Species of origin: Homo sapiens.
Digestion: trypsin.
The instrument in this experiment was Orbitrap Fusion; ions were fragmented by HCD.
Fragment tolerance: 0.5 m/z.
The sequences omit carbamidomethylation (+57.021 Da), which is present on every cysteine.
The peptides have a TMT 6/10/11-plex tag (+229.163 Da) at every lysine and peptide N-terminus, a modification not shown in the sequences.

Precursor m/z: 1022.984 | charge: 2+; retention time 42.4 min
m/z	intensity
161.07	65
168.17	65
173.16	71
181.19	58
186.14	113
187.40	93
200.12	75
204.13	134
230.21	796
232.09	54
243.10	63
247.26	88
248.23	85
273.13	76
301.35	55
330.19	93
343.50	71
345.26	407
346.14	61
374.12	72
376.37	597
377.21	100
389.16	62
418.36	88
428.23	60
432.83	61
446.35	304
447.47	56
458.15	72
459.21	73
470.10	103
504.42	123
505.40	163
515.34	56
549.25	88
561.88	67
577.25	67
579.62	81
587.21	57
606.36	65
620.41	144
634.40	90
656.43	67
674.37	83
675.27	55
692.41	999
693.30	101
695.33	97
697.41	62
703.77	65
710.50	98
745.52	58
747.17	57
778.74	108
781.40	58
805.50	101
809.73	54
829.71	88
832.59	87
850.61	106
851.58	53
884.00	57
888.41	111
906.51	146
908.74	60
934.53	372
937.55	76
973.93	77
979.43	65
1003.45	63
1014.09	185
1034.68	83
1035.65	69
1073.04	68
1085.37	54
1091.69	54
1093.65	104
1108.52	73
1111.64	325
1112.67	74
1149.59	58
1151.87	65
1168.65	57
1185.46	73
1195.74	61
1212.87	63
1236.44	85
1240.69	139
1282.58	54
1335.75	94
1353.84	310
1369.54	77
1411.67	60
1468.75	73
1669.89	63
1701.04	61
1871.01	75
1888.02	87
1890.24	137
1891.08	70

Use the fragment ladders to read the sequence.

The neutral mass is 2043.953 Da for the 2+ precursor at m/z 1022.984.

y series | from C-terminus | start H2O + H+ (19.018):
y1 376.37: +357.35 = K(+229.16)
y2 505.40: +129.03 = E
y3 634.40: +129.00 = E
y5 850.61: +216.21 = a gap that could be D + T, or E + S
y6 937.55: +86.94 = S
y8 1111.64: +174.09 = perhaps S + S
y9 1240.69: +129.05 = E
y10 1353.84: +113.15 = L/I
y11 1468.75: +114.91 = D
From the final y ion to the full peptide (MH+): 576.21 = a gap of unknown composition

b ions: N-terminus first, starting mass one proton (1.007):
b1 345.26: +344.25 = D with the terminal +229.16
b2 446.35: +101.09 = T
b3 577.25: +130.90 = M
b4 692.41: +115.16 = D
b5 805.50: +113.09 = L/I
b6 934.53: +129.03 = E
b8 1108.52: +173.99 = perhaps S + S
b9 1195.74: +87.22 = S
b10 1282.58: +86.84 = S
b11 1411.67: +129.09 = E
b13 1669.89: +258.22 = perhaps E + E
Between the last b ion and the whole peptide (MH+ - H2O): 357.06 = K(+229.16)

The steps fix DTMDLE{173.99}SSEEEK, where a mass stands for residues that they leave open. Each L may be isoleucine.

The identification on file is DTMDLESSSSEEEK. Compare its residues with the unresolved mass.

SS accounts for the 173.99 gap (calc. 174.064).
Its calculated mass is 2043.956 Da, and the precursor gives 2043.953.

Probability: 99%
Ions assigned: b1 (345.26) | y1 (376.37) | y1 isotope (377.21) | a2 (418.36) | b2-H2O (428.23) | b2 (446.35) | b2 isotope (447.47) | y2 (505.40) | a3 (549.25) | b3 (577.25) | y3 (634.40) | b4-H2O (674.37) | b4 (692.41) | b4 isotope (693.30) | y4-H2O (745.52) | b5 (805.50) | y5-H2O (832.59) | y5 (850.61) | y5 isotope (851.58) | a6 (906.51) | b6 (934.53) | y6 (937.55) | parent-H2O++ (1014.09) | y8-H2O (1093.65) | b8 (1108.52) | y8 (1111.64) | y8 isotope (1112.67) | b9 (1195.74) | y9 (1240.69) | b10 (1282.58) | y10-H2O (1335.75) | y10 (1353.84) | b11 (1411.67) | y11 (1468.75) | b13 (1669.89)